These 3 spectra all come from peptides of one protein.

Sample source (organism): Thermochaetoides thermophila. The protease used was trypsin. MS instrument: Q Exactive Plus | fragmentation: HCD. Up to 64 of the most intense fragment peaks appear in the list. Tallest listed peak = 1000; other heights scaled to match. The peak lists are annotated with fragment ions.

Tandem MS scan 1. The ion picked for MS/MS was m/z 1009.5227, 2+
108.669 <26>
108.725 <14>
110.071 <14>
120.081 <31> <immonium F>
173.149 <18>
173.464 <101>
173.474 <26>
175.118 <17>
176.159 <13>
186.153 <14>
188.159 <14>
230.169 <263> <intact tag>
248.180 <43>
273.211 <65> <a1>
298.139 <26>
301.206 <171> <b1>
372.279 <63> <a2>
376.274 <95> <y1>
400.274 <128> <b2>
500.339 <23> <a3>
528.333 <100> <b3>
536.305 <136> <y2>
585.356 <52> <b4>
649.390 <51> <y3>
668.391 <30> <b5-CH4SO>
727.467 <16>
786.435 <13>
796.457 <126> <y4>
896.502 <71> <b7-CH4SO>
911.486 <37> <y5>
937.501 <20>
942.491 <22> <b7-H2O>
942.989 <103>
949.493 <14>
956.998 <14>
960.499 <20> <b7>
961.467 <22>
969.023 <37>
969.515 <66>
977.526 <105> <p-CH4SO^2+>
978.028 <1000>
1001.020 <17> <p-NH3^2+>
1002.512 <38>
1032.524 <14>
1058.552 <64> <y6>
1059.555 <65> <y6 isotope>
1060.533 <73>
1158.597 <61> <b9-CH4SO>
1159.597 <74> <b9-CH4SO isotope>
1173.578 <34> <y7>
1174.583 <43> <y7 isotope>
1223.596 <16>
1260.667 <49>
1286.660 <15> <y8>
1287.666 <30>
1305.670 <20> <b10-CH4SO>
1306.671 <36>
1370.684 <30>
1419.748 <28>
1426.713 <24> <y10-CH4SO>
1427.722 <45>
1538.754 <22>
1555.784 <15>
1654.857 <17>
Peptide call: (+229.16)-AVQGM(+15.99)LDFDFIC(+57.02)K(+229.16) - 0.99

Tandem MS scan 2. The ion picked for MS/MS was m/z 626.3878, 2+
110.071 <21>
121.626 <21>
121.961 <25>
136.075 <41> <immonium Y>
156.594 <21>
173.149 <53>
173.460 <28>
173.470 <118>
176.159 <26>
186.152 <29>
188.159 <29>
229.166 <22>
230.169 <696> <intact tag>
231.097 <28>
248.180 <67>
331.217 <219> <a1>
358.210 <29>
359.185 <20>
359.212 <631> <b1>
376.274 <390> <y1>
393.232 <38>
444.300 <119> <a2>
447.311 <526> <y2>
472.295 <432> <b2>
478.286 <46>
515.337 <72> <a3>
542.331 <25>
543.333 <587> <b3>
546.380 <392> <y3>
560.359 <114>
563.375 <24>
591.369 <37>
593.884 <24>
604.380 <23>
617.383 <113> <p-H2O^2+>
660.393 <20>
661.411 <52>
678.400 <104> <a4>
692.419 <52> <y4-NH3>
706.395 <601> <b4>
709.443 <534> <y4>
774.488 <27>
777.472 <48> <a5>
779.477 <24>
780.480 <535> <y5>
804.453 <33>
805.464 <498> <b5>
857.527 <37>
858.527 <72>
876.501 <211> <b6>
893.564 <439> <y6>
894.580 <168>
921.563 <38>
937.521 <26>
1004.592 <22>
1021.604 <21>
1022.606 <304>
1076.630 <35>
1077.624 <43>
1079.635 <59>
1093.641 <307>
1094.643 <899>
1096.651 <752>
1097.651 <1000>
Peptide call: (+229.16)-ELAYVAK(+229.16) - 0.99

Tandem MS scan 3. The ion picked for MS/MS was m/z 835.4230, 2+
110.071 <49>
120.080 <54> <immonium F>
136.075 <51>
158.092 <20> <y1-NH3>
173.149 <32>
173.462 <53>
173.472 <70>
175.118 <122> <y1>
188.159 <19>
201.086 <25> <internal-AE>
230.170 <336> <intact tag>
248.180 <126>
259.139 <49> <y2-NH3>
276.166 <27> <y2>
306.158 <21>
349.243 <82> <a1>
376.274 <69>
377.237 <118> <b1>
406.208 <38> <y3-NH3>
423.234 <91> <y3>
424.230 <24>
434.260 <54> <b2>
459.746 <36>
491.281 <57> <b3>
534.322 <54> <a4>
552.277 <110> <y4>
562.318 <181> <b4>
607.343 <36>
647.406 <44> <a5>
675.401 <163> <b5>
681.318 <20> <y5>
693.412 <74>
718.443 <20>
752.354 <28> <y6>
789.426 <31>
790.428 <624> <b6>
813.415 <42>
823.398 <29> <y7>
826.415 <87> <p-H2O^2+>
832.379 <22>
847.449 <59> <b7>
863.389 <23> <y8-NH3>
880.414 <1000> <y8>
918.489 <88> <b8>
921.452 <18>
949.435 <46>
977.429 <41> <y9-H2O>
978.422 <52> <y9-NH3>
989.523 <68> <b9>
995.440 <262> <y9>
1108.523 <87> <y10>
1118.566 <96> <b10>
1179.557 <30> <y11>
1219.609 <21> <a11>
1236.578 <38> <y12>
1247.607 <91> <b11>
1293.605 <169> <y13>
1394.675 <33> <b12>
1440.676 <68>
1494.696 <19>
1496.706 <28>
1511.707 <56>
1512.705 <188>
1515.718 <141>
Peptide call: (+229.16)-FGGALDGAAEEFTR - 0.99

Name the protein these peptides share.
ATP citrate synthase (CTHT_0015950, G0S246, Chaetomium thermophilum).

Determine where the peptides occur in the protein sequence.
AVQGMLDFDFICK (53-65), ELAYVAK (153-159), FGGALDGAAEEFTR (480-493).

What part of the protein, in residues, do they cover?
Out of 659 residues, 34; that is 5%.